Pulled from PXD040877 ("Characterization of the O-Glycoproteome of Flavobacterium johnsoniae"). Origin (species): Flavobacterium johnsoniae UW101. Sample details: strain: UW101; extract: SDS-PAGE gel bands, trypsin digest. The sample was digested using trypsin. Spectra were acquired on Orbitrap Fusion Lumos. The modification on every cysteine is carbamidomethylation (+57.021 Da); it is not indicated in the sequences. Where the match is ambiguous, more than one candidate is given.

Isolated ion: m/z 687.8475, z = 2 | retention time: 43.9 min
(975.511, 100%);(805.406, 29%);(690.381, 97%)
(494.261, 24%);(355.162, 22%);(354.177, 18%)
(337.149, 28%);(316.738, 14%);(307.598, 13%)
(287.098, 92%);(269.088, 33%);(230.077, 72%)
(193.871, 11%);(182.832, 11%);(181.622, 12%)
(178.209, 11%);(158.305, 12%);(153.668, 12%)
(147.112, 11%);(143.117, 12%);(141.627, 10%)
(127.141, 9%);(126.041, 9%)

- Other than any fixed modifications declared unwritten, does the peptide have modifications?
  The answer is no.

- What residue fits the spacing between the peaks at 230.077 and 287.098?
  Peak-to-peak difference 57.021; matches glycine (G), residue mass 57.021.

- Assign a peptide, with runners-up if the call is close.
  1) DNGIGLDPVFAEK (99%)

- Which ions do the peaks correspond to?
  y1+: 147.11
b2+: 230.08
b3-H2O+: 269.09
b3+: 287.10
y4+: 494.26
y6+: 690.38
y7+: 805.41
y9+: 975.51

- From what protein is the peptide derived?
  histidine kinase (Fjoh_4399, A5FBL7), residues 269 to 281.